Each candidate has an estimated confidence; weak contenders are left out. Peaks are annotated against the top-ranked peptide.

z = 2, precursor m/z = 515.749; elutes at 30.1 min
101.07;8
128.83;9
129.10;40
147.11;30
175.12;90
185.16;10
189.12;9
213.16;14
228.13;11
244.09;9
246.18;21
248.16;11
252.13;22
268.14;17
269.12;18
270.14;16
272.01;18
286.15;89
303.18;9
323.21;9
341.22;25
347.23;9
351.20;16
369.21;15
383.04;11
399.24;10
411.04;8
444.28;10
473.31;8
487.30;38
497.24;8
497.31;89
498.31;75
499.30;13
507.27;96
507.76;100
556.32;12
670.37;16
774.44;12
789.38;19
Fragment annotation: 175.12 -> y(1) +R | 670.37 -> y(6)
Ranked matches:
* SDSASTAHVR | 0.60

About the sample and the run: The protein sample was treated with trypsin for digestion. The technique used to fragment the peptides was HCD.